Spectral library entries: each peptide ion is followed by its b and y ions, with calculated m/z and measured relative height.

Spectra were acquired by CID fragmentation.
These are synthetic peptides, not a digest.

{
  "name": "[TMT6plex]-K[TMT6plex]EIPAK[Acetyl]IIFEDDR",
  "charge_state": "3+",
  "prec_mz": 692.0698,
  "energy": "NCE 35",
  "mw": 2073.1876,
  "peaks": {"290.1459": [35, "y2+"], "294.2177": [4, "b1++"], "358.7390": [61, "b2++"], "405.1729": [5, "y3+"], "415.2810": [61, "b3++"], "463.8074": [5, "b4++"], "499.3260": [8, "b5++"], "534.2155": [6, "y4+"], "539.2824": [1, "y8++"], "584.3787": [55, "b6++"], "587.4281": [4, "b1+"], "623.3273": [14, "y10++"], "640.9208": [42, "b7++"], "681.2839": [17, "y5+"], "697.4628": [27, "b8++"], "716.4707": [13, "b2+"], "770.9970": [13, "b9++"], "794.3679": [26, "y6+"], "829.5547": [26, "b3+"], "835.5183": [13, "b10++"], "893.0317": [100, "b11++"], "907.4520": [17, "y7+"], "950.5452": [34, "b12++"], "997.6447": [3, "b5+"], "1077.5575": [4, "y8+"], "1148.5946": [3, "y9+"], "1167.7501": [4, "b6+"], "1245.6473": [26, "y10+"], "1280.8342": [3, "b7+"], "1358.7314": [2, "y11+"]}
}

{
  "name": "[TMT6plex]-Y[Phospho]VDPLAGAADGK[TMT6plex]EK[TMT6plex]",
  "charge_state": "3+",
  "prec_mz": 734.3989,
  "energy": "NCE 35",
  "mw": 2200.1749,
  "peaks": {"376.2757": [18, "y1+"], "431.7917": [2, "y3++"], "460.3025": [100, "y4++"], "473.1999": [26, "b1+"], "505.3183": [3, "y2+"], "517.8160": [14, "y5++"], "553.3345": [5, "y6++"], "572.2683": [5, "b2+"], "588.8531": [4, "y7++"], "617.3638": [8, "y8++"], "652.8824": [10, "y9++"], "687.2952": [56, "b3+"], "709.4244": [3, "y10++"], "757.9507": [66, "y11++"], "784.3480": [3, "b4+"], "815.4642": [3, "y12++"], "848.9392": [4, "b12++"], "862.5762": [2, "y3+"], "864.9985": [5, "y13++"], "897.4321": [4, "b5+"], "913.4605": [6, "b13++"], "919.5977": [7, "y4+"], "968.4692": [5, "b6+"], "1025.4906": [4, "b7+"], "1034.6246": [6, "y5+"], "1096.5277": [3, "b8+"], "1105.6617": [3, "y6+"], "1167.5648": [4, "b9+"], "1233.7203": [1, "y8+"], "1282.5918": [20, "b10+"]}
}

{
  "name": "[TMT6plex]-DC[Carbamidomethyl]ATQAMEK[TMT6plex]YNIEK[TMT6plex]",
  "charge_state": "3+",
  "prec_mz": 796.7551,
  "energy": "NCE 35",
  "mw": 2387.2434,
  "peaks": {"345.1971": [24, "b1+"], "376.2757": [43, "y1+"], "505.3183": [44, "y2+"], "576.2649": [16, "b3+"], "618.4024": [28, "y3+"], "626.8869": [77, "y6++"], "677.3126": [13, "b4+"], "691.4082": [23, "y7++"], "732.4453": [52, "y4+"], "747.3783": [91, "b9++"], "756.9285": [35, "y8++"], "805.3712": [16, "b5+"], "828.9099": [44, "b10++"], "856.4763": [23, "y10++"], "876.4083": [30, "b6+"], "885.9314": [92, "b11++"], "895.5087": [38, "y5+"], "907.0001": [22, "y11++"], "942.4734": [70, "b12++"], "1007.4488": [100, "b7+"], "1022.5340": [60, "y13++"], "1136.4913": [32, "b8+"], "1252.7666": [6, "y6+"], "1381.8091": [2, "y7+"], "1493.7493": [1, "b9+"], "1512.8496": [3, "y8+"], "1583.8867": [2, "y9+"], "1656.8126": [1, "b10+"], "1770.8555": [1, "b11+"]}
}